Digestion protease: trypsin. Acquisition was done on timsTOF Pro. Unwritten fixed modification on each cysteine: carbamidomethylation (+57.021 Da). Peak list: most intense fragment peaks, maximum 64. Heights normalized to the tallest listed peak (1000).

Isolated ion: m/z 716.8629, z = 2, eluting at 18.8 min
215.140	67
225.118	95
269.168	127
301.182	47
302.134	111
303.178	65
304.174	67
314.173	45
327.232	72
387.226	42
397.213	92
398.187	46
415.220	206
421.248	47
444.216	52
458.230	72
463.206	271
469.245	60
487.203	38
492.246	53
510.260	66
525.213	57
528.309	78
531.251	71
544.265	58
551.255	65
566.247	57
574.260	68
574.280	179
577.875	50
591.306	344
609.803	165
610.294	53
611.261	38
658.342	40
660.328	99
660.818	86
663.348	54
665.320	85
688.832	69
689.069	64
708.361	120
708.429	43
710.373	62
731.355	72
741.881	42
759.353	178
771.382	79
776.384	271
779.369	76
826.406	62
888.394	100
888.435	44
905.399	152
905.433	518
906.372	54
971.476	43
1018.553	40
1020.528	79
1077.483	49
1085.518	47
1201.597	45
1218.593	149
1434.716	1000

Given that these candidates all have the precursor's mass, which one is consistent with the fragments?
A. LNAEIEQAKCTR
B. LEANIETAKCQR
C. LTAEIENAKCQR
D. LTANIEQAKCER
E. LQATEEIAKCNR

Candidate C.

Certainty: 99%
Identified fragments:
  905.433 y7
  591.306 y4
  463.206 y3
  776.384 y6
  415.220 b4
  574.280 y9 2+
  759.353 y6-NH3
  609.803 y10 2+
  1218.593 y10
  708.361 p-NH3 2+
  302.134 internal TAE
  888.394 y7-NH3
  660.328 y11 2+
  397.213 b4-H2O
  771.382 b7
  528.309 b5
  215.140 b2
  303.178 y2
  444.216 y7-H2O 2+
  314.173 internal AEI
  387.226 a4